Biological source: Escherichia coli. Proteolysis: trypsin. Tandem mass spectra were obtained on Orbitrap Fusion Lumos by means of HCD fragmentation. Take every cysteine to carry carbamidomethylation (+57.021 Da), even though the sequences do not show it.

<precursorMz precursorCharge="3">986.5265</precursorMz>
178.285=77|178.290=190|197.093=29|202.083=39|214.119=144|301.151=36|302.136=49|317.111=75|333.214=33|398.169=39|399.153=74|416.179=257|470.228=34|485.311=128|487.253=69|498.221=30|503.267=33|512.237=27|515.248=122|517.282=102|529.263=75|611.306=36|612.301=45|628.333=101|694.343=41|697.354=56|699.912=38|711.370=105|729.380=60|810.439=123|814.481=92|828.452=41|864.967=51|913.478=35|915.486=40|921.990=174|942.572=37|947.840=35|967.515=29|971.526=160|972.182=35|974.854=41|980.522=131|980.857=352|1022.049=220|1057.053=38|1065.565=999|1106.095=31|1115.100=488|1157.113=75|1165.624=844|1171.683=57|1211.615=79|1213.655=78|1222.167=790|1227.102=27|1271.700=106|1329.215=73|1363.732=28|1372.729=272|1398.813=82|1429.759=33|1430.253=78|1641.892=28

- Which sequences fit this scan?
  #1 VNSDVLTVSTVNSQDQVTQKPLRDSVK (firm, 99%)

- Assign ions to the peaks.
  333.214: y3
814.481: y7
942.572: y8
1171.683: y10
1398.813: y12
699.912: y12(2+)
1641.892: y14
864.967: y15(2+)
921.990: y16(2+)
971.526: y17(2+)
1022.049: y18(2+)
1065.565: y19(2+)
1115.100: y20(2+)
1165.624: y21(2+)
1222.167: y22(2+)
1271.700: y23(2+)
1329.215: y24(2+)
1372.729: y25(2+)
1429.759: y26(2+)
214.119: b2
301.151: b3
416.179: b4
515.248: b5
628.333: b6
729.380: b7
828.452: b8
915.486: b9
913.478: y16-NH3(2+)
1057.053: y19-NH3(2+)
1106.095: y20-H2O(2+)
1157.113: y21-NH3(2+)
1213.655: y22-NH3(2+)
1363.732: y25-H2O(2+)
197.093: b2-NH3
398.169: b4-H2O
399.153: b4-NH3
498.221: b5-NH3
611.306: b6-NH3
711.370: b7-H2O
810.439: b8-H2O
487.253: a5
980.522: precursor-H2O(3+)
980.857: precursor-NH3(3+)
202.083: int NS
302.136: int SDV
317.111: int NSD
1430.253: y26(2+) 13C

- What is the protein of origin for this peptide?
  DNA-binding protein Fis (fis, P0A6R5), residues 6 to 32.

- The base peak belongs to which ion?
  m/z 1065.565 is identified as y19(2+), representing the last 19 residues (STVNSQDQVTQKPLRDSVK), charge 2+.